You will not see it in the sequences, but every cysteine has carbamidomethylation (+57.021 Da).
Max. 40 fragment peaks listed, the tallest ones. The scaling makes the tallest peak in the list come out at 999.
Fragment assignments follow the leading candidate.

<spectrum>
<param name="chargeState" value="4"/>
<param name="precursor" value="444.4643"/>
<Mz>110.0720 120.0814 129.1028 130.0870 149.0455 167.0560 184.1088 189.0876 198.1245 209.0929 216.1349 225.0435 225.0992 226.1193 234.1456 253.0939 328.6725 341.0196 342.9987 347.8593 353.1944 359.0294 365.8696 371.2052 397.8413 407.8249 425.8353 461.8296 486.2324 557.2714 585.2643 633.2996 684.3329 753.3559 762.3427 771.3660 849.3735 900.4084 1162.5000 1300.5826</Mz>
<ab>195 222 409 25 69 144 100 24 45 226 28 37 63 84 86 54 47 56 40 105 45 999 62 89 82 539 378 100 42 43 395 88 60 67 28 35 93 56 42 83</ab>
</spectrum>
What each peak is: y2 (234.1456), y3 (371.2052), y4 (486.2324), y5 (633.2996), y6 (762.3427), y7 (849.3735), y1-H2O (129.1028), y1-NH3 (130.0870), y2-H2O (216.1349), y3-H2O (353.1944), b2-NH3 (226.1193), H immonium (110.0720), F immonium (120.0814)
Best hit: NKPDRSEVSEFDHSK
How sure: strong, 90%
PTMs: none; Elemental formula: C74H115N23O28; Calculated monoisotopic mass: 1773.8282 Da; Precursor mass error: -0.1 ppm; Intensity explained: 27%; Measured neutral mass: 1773.828 Da; Residues whose order the peaks leave open: N1-V8, S14-K15

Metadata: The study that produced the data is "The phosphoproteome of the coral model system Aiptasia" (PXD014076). Organism of origin: Exaiptasia diaphana. Conditions of this sample: material: whole anemones; extract: TiO2 phosphopeptide enrichment after high pH fractionation. Digestion: trypsin. Fragment m/z values are singly charged equivalents where a charge could be assigned, and as recorded otherwise.